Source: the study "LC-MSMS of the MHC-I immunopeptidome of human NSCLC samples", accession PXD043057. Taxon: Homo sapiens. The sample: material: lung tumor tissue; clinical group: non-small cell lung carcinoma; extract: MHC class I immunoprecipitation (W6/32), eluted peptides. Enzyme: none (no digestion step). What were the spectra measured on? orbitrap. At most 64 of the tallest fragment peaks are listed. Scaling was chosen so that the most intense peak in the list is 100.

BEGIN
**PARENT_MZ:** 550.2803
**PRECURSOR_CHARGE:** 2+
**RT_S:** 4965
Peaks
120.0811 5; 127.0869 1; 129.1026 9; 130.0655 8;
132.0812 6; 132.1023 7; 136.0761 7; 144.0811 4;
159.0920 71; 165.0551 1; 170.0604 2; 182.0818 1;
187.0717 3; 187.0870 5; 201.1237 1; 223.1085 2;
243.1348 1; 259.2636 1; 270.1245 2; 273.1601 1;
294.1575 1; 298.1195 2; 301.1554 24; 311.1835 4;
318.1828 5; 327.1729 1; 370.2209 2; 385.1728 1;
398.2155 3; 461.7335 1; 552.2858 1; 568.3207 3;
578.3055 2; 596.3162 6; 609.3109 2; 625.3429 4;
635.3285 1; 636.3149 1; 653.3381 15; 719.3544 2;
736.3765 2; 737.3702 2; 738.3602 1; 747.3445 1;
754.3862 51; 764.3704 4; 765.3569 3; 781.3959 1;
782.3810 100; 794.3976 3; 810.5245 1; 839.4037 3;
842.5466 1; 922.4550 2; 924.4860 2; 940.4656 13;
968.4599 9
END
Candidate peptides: {"GPRSPTGEWL": "99%"}
Error: +0.2 ppm
Intensity explained: 74%
Backbone bonds with an ion: 6 of 9
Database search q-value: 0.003
Protein: Pulmonary surfactant-associated protein B (SFTPB, P07988)
Residues: 284-293
Measured neutral mass: 1098.546 Da
Order taken from the database: G1-R3, P5-T6
Annotated peaks: y1 at 132.1023 | y2 at 318.1828 | b3 at 311.1835 | b4 at 398.2155 | b6 at 596.3162 | b7 at 653.3381 | b7^2 at 327.1729 | b8 at 782.3810 | b9 at 968.4599 | b3-17 at 294.1575 | b6-18 at 578.3055 | b7-18 at 635.3285 | b7-17 at 636.3149 | b8-18 at 764.3704 | b8-17 at 765.3569 | a2 at 127.0869 | a4 at 370.2209 | a6 at 568.3207 | a7 at 625.3429 | a8 at 754.3862 | a9 at 940.4656 | int(GE) at 187.0717 | int(PTGE) at 385.1728 | immonium W at 159.0920